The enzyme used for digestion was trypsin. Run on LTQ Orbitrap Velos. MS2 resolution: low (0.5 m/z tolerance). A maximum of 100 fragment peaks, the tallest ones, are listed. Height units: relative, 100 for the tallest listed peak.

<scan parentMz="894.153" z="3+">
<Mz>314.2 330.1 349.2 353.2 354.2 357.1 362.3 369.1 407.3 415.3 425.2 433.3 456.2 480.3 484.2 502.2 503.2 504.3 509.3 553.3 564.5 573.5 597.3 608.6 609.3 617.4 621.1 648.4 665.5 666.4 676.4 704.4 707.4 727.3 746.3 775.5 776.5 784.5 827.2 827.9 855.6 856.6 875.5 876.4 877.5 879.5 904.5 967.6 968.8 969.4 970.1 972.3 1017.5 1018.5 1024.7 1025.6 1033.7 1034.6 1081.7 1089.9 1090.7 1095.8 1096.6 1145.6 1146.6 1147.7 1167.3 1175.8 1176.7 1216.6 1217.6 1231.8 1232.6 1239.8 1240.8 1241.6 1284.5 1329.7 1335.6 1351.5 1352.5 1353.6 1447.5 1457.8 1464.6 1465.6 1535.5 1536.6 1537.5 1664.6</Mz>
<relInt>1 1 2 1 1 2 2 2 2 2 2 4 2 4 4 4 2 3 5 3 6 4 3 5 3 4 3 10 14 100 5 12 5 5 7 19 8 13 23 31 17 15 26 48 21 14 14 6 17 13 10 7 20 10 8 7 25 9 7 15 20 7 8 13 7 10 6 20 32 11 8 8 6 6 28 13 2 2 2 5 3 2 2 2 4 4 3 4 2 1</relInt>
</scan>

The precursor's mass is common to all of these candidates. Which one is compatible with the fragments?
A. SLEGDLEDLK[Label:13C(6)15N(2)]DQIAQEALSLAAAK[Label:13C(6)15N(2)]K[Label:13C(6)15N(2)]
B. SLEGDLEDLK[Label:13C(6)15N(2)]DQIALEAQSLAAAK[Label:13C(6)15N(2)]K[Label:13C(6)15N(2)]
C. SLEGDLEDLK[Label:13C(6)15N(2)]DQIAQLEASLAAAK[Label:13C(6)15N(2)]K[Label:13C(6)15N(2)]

C

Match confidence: 0.99
Annotated peaks:
433.3: y(4)
504.3: y(5) +A
617.4: y(6) +L
704.4: y(7) +S
775.5: y(8) +A
904.5: y(9) +E
1017.5: y(10) +L
509.3: y(10)^2+
1145.6: y(11) +Q
573.5: y(11)^2+
1216.6: y(12) +A
609.3: y(12)^2+
1329.7: y(13) +I
665.5: y(13)^2+
1457.8: y(14) +Q
968.8: y(18)^2+
1033.7: y(19)^2+ +E
1089.9: y(20)^2+ +L
1147.7: y(21)^2+ +D
784.5: y(22)^3+ +G
1240.8: y(23)^2+ +E
827.9: y(23)^3+
330.1: b(3) +SLE
502.2: b(5) +GD
972.3: b(9)
1351.5: b(12) +K[Label:13C(6)15N(2)]DQ
676.4: b(12)^2+
1464.6: b(13) +I
1024.7: y(19)-18^2+
597.3: b(6)-18
776.5: y(8) iso1
1018.5: y(10) iso1
1146.6: y(11) iso1
1217.6: y(12) iso1
1352.5: b(12) iso1
1465.6: b(13) iso1